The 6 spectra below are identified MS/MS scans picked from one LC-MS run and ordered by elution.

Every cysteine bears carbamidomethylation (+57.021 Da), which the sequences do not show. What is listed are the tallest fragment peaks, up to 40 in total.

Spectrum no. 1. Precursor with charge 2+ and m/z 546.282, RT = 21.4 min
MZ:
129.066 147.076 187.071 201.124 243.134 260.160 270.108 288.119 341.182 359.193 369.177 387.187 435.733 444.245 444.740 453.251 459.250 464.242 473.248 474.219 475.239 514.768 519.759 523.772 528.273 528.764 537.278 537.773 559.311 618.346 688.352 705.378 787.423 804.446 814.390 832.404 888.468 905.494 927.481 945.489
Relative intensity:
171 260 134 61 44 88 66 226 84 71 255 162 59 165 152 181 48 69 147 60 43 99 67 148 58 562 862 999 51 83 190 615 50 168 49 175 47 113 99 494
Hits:
#1 ADTVSKTELQ [0.99]
Elemental formula: C45H78N12O19 | Calculated monoisotopic mass: 1090.5506 Da | Share of listed intensity explained: 84% | Residues the ladder does not order: A1-D2, K6-E8
Annotation: y_1-H2O (129.066) | y_1 (147.076) | b_2 (187.071) | int(TV) (201.124) | y_2-NH3 (243.134) | y_2 (260.160) | b_3-H2O (270.108) | b_3 (288.119) | a_4 (359.193) | b_4-H2O (369.177) | b_4 (387.187) | y_8-H2O^2+ (444.245) | y_8-NH3^2+ (444.740) | y_8^2+ (453.251) | b_9-H2O^2+ (464.242) | b_9^2+ (473.248) | b_5 (474.219) | parent-H2O^2+ (537.278) | parent-NH3^2+ (537.773) | y_5 (618.346) | y_6-NH3 (688.352) | y_6 (705.378) | y_7-NH3 (787.423) | y_7 (804.446) | b_8-H2O (814.390) | b_8 (832.404) | y_8-NH3 (888.468) | y_8 (905.494) | b_9-H2O (927.481) | b_9 (945.489)

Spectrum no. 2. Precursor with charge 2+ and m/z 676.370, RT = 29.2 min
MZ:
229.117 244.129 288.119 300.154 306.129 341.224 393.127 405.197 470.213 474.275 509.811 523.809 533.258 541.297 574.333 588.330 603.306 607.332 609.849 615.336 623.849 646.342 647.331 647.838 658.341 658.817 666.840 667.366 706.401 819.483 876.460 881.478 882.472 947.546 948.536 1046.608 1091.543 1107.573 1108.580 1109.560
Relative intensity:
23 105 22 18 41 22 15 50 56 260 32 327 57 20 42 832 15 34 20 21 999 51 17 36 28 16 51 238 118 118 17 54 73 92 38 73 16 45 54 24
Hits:
#1 RAIEHVLQVEAS [0.99]
Elemental formula: C58H98N18O19 | Calculated monoisotopic mass: 1350.7256 Da | Share of listed intensity explained: 85% | Residues the ladder does not order: R1-E4
Annotation: int(VE) (229.117) | y_3-H2O (288.119) | int(VEA) (300.154) | y_3 (306.129) | y_4 (405.197) | b_8^2+ (474.275) | b_9^2+ (523.809) | y_5 (533.258) | b_10^2+ (588.330) | b_5 (607.332) | b_11-NH3^2+ (615.336) | b_11^2+ (623.849) | y_6 (646.342) | parent-H2O^2+ (667.366) | b_6 (706.401) | b_7 (819.483) | y_8 (882.472) | b_8 (947.546) | b_9 (1046.608) | y_10-NH3 (1107.573) | y_10-NH3 isotope (1108.580)

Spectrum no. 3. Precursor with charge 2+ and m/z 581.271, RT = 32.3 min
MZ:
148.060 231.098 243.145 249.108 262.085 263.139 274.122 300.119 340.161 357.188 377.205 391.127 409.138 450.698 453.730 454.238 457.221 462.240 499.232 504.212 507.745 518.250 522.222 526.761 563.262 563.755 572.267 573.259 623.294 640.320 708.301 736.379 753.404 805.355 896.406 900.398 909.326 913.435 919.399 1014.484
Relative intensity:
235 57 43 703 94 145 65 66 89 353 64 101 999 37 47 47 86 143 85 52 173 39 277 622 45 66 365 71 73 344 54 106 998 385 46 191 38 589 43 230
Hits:
#1 KNNPWLCTE [0.99]
Elemental formula: C50H76N14O16S | Calculated monoisotopic mass: 1160.5284 Da | Share of listed intensity explained: 82% | Residues the ladder does not order: K1-N2
Annotation: y_1 (148.060) | y_2-H2O (231.098) | b_2 (243.145) | y_2 (249.108) | int(CT) (262.085) | int(LC) (274.122) | b_3-NH3 (340.161) | b_3 (357.188) | b_6^2+ (377.205) | y_3-H2O (391.127) | y_3 (409.138) | b_4 (454.238) | b_7^2+ (457.221) | b_8-NH3^2+ (499.232) | y_4-H2O (504.212) | b_8^2+ (507.745) | y_4 (522.222) | parent-H2O^2+ (572.267) | b_5-NH3 (623.294) | b_5 (640.320) | y_5 (708.301) | b_6-NH3 (736.379) | b_6 (753.404) | y_6 (805.355) | b_7-NH3 (896.406) | b_7 (913.435) | y_7 (919.399) | b_8 (1014.484)

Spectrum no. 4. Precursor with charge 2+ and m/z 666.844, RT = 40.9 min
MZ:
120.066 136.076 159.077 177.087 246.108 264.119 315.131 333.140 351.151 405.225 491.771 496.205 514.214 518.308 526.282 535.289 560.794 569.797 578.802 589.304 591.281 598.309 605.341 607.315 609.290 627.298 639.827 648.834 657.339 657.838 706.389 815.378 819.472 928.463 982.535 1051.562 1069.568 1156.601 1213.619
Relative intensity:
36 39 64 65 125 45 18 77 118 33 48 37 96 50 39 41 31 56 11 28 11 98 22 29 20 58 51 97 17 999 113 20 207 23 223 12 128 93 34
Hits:
#1 RTFLSTLYSSGT [0.99]
Elemental formula: C59H93N15O20 | Calculated monoisotopic mass: 1331.6721 Da | Share of listed intensity explained: 92% | Residues the ladder does not order: R1-F3
Annotation: y_1 (120.066) | imm Y (136.076) | y_2-H2O (159.077) | y_2 (177.087) | y_3-H2O (246.108) | y_3 (264.119) | y_4-H2O (333.140) | y_4 (351.151) | b_3 (405.225) | b_8^2+ (491.771) | y_5-H2O (496.205) | y_5 (514.214) | b_4 (518.308) | b_9-H2O^2+ (526.282) | b_9^2+ (535.289) | b_10-H2O^2+ (569.797) | b_10^2+ (578.802) | b_11-H2O^2+ (598.309) | b_5 (605.341) | b_11^2+ (607.315) | y_6-H2O (609.290) | y_6 (627.298) | parent-H2O^2+ (657.838) | b_6 (706.389) | y_8 (815.378) | b_7 (819.472) | y_9 (928.463) | b_8 (982.535) | b_9-H2O (1051.562) | b_9 (1069.568) | b_10 (1156.601) | b_11 (1213.619)

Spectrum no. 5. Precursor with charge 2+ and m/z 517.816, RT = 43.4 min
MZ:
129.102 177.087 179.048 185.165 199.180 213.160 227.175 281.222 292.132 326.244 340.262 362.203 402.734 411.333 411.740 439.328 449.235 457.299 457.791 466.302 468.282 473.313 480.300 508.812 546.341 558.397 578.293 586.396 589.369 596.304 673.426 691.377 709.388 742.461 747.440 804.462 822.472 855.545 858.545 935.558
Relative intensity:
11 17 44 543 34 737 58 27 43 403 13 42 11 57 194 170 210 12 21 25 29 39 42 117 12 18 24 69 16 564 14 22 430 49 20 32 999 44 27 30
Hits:
#1 VILLFSKGTG [0.99]
Elemental formula: C49H83N11O13 | Calculated monoisotopic mass: 1033.6172 Da | Share of listed intensity explained: 93% | Residues the ladder does not order: K7-G8
Annotation: y_2 (177.087) | a_2 (185.165) | int(IL-CO) (199.180) | b_2 (213.160) | int(IL) (227.175) | b_3 (326.244) | int(ILL) (340.262) | y_4 (362.203) | y_8-H2O^2+ (402.734) | a_4 (411.333) | y_8^2+ (411.740) | b_4 (439.328) | y_5 (449.235) | y_9^2+ (468.282) | b_9^2+ (480.300) | parent-H2O^2+ (508.812) | a_5 (558.397) | y_6-H2O (578.293) | b_5 (586.396) | y_6 (596.304) | b_6 (673.426) | y_7-H2O (691.377) | y_7 (709.388) | y_8-H2O (804.462) | y_8 (822.472) | b_8 (858.545) | y_9 (935.558)

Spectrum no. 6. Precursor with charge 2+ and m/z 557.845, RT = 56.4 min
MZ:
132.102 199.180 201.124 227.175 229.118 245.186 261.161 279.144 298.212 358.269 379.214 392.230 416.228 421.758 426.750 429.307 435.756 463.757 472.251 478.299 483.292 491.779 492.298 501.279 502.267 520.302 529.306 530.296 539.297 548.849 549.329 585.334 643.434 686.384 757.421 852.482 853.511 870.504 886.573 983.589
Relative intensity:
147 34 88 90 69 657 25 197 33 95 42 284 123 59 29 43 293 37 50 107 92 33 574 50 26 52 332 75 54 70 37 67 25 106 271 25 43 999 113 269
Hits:
#1 DLSRITAILL [0.99]
Elemental formula: C50H91N13O15 | Calculated monoisotopic mass: 1113.6758 Da | Share of listed intensity explained: 72% | Residues the ladder does not order: D1-L2, S3-R4
Annotation: y_1 (132.102) | a_2 (201.124) | y_2-H2O (227.175) | b_2 (229.118) | y_2 (245.186) | int(AIL) (298.212) | y_3 (358.269) | b_7^2+ (379.214) | b_8-H2O^2+ (426.750) | y_4 (429.307) | b_8^2+ (435.756) | b_4 (472.251) | b_9-H2O^2+ (483.292) | b_9^2+ (492.298) | parent-NH3^2+ (549.329) | b_5 (585.334) | y_6 (643.434) | b_6 (686.384) | b_7 (757.421) | b_8 (870.504) | y_8 (886.573) | b_9 (983.589)

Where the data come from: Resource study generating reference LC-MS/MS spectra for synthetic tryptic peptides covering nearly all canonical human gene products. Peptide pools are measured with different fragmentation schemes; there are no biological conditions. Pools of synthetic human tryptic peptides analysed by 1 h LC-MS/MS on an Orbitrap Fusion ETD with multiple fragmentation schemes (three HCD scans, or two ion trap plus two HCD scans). Experimental condition: run type: standard. Fragmentation = HCD. No biological sample was used; the peptides were synthesised.